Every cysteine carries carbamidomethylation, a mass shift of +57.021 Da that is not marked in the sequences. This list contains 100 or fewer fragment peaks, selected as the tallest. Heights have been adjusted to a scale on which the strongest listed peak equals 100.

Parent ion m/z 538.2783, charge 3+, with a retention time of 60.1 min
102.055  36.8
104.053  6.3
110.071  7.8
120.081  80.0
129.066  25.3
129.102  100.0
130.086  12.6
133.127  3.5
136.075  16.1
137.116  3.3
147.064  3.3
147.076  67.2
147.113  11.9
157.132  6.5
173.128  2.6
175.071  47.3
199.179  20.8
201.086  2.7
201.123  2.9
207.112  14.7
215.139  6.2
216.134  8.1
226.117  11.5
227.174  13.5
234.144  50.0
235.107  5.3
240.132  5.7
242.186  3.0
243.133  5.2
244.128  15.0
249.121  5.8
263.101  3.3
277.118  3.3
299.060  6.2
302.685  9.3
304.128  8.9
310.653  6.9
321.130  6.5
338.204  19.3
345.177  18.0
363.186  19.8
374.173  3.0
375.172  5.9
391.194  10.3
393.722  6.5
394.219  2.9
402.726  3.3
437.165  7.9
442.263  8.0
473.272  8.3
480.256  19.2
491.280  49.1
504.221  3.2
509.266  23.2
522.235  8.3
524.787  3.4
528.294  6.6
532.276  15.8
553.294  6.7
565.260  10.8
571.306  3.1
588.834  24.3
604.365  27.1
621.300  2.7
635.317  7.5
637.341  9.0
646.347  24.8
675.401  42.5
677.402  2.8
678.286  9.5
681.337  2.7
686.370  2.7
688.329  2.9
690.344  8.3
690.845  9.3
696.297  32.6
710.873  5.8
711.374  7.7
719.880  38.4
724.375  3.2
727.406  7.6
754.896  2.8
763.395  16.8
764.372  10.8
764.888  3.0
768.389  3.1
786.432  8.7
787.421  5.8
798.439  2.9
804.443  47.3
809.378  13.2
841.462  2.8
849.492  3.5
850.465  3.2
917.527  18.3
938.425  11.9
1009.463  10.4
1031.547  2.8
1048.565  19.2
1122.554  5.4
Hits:
* SSFDKMIEAIKESK: secure
PTMs: none
Molecular formula: C70H117N17O24S
Monoisotopic mass: 1611.8178 Da
Precursor error: -2.9 ppm
Source protein: FACT complex subunit SPT16 (SUPT16H, Q9Y5B9)
Protein positions: 116-129
Organism: Homo sapiens
Residues whose order the peaks leave open: none
Fragment annotation: 102.055 (Imm-E), 104.053 (Imm-M), 120.081 (Imm-F), 129.102 (y1-18), 130.086 (y1-17), 147.076 (a2), 147.113 (y1), 175.071 (b2), 201.086 (int EA), 207.112 (int SF-28), 215.139 (int IE-28), 216.134 (y2-18), 234.144 (y2), 235.107 (int SF), 242.186 (int IK), 243.133 (int IE), 244.128 (int DK), 263.101 (int FD), 302.685 (y5^2+), 304.128 (b3-18), 338.204 (y6^2+), 345.177 (y3-18), 363.186 (y3), 374.173 (int MIE), 391.194 (int FDK), 393.722 (y7-18^2+), 402.726 (y7^2+), 437.165 (b4), 442.263 (int EAIK), 473.272 (y4-18), 480.256 (y12^3+), 491.280 (y4), 509.266 (y13^3+), 522.235 (int FDKM), 524.787 (y9^2+), 532.276 (precursor-18^3+), 565.260 (b5), 588.834 (y10^2+), 604.365 (y5), 637.341 (y11-18^2+), 646.347 (y11^2+), 675.401 (y6), 678.286 (b6-18), 681.337 (b12-18^2+), 690.344 (b12^2+), 690.845 (b12^2+ 13C), 696.297 (b6), 710.873 (y12-18^2+), 711.374 (y12-17^2+), 719.880 (y12^2+), 763.395 (y13^2+), 786.432 (y7-18), 787.421 (y7-17), 804.443 (y7), 809.378 (b7), 917.527 (y8), 938.425 (b8), 1009.463 (b9), 1031.547 (y9-17), 1048.565 (y9), 1122.554 (b10)

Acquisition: The origin of the sample is Homo sapiens. Experimental condition: extract: whole proteome; method: triplex SILAC (light/medium/heavy), basic reversed-phase fractionation, Q Exactive; silac mix: light lenalidomide 1 uM, medium lenalidomide 10 uM, heavy DMSO; fraction: 15. Proteolytic enzyme: trypsin. Fragmentation = HCD.